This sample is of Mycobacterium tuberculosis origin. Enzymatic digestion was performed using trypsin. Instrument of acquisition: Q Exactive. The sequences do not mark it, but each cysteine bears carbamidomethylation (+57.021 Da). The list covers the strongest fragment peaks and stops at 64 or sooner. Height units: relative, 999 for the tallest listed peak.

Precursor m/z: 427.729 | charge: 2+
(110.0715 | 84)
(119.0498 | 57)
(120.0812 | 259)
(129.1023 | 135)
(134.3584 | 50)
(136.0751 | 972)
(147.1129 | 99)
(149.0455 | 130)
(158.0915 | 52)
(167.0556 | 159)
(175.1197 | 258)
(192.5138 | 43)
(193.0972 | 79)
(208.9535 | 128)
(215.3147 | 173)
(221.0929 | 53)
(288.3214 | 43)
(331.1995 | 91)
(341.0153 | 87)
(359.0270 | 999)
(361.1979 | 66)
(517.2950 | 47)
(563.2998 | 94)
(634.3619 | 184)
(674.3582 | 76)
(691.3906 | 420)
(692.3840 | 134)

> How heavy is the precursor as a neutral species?
Subtract 1.00728 from the m/z and multiply the result by 2: 853.443 Da.

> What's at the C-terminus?
K (lysine).

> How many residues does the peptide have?
It has 7 residues.

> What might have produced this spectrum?
YGFRPSK [firm]

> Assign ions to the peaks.
147.1129: y1, 331.1995: y3, 634.3619: y5, 691.3906: y6, 221.0929: b2, 129.1023: y1-18, 674.3582: y6-17, 193.0972: a2, 361.1979: internal GFR, 120.0812: imm. F, 136.0751: imm. Y

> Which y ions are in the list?
y1, y3, y5 and y6.

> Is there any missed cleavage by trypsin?
Count: 0.